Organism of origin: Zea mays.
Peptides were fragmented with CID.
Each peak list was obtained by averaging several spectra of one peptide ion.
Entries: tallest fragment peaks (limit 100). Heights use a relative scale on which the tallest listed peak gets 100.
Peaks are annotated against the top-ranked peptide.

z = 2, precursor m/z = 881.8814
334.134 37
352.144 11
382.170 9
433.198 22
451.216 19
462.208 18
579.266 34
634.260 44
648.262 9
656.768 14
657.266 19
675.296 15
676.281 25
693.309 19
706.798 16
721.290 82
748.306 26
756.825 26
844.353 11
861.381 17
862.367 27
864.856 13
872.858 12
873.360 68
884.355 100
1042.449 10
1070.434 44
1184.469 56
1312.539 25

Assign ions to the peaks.
- 462.208: y4
- 634.260: y6 +GD
- 721.290: y7 +S
- 884.355: y8 +Y
- 1070.434: y9 +W
- 1184.469: y10 +N
- 1312.539: y11 +Q
- 656.768: y11++
- 756.825: y13++ +TV
- 352.144: b3 +YST
- 451.216: b4 +V
- 579.266: b5 +Q
- 693.309: b6 +N
- 1042.449: b8 +WY
- 648.262: y11-NH3++
- 748.306: y13-NH3++
- 334.134: b3-H2O
- 433.198: b4-H2O
- 675.296: b6-H2O
- 676.281: b6-NH3
- 861.381: b7-H2O
- 862.367: b7-NH3
- 872.858: p-H2O++
- 873.360: p-NH3++
- 657.266: y11++ iso1

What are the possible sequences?
1) YSTVQNWYSGDEEGK (prob. 99%)

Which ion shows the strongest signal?
The annotation at m/z 884.355 is y8, which stands for the last 8 residues (YSGDEEGK), charge 1+.

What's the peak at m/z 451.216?
That's b4 at m/z 451.216, in other words the first 4 residues (YSTV), charge 1+.